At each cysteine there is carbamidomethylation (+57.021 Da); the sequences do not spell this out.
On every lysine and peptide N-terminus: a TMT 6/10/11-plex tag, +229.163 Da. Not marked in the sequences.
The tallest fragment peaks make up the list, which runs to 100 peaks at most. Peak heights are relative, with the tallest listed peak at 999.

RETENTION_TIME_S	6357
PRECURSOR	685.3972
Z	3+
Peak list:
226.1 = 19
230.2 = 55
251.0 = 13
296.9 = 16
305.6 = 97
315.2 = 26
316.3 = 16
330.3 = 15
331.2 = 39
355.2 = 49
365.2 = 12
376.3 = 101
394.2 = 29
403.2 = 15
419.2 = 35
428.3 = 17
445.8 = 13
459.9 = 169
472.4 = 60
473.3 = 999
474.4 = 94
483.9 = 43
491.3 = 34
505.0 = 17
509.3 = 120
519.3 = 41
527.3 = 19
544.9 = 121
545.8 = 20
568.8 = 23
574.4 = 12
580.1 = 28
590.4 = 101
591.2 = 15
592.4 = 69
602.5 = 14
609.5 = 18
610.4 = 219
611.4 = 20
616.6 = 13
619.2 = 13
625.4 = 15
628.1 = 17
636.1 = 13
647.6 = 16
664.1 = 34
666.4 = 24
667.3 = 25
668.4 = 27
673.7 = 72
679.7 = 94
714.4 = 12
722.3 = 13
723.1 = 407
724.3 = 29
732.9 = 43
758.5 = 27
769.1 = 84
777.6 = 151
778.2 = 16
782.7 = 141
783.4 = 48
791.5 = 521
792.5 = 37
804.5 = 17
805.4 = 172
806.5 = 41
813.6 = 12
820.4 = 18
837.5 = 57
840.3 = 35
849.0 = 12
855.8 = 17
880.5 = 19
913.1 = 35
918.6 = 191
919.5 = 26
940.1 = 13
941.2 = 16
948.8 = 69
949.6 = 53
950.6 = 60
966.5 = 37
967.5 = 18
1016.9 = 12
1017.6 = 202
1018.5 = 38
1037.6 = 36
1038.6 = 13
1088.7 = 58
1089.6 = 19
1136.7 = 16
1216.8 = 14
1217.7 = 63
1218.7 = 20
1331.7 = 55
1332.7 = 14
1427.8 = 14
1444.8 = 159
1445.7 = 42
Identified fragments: 376.3 is y1 +K; 473.3 is y2 +P; 610.4 is y3 +H; 305.6 is y3 2+; 837.5 is y5 +NL; 419.2 is y5 2+; 966.5 is y6 +E; 483.9 is y6 2+; 1037.6 is y7 +A; 519.3 is y7 2+; 1136.7 is y8 +V; 568.8 is y8 2+; 732.9 is y11 2+ +SQI; 491.3 is b2 +NF; 590.4 is b3 +V; 805.4 is b5 +SQ; 918.6 is b6 +I; 1017.6 is b7 +V; 509.3 is b7 2+; 1088.7 is b8 +A; 544.9 is b8 2+; 1217.7 is b9 +E; 1331.7 is b10 +N; 666.4 is b10 2+; 1444.8 is b11 +L; 723.1 is b11 2+; 791.5 is b12 2+ +H; 592.4 is y3-H2O; 459.9 is b6 2+ or y10 3+; 782.7 is y12 2+ or b12-H2O 2+; 679.7 is prec-H2O 3+; 474.4 is y2 13C; 611.4 is y3 13C; 806.5 is b5 13C; 919.5 is b6 13C; 967.5 is y6 13C; 1018.5 is b7 13C; 1038.6 is y7 13C; 1089.6 is b8 13C; 1218.7 is b9 13C; 1332.7 is b10 13C; 1445.7 is b11 13C
Ranking:
1) NFVSQIVAENLHPK (prob. 0.99)
Molecular formula: C88[13C]8H154N22[15N]2O25; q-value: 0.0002; Protein's organism: Homo sapiens; Residues whose order the peaks leave open: N1-F2, S4-Q5

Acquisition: The biological source of the sample is Homo sapiens. Experimental condition: fraction: 2. For digestion, trypsin was used. These are CID spectra acquired on Orbitrap Fusion Lumos. The fragment scans are low resolution (about ±0.5 m/z).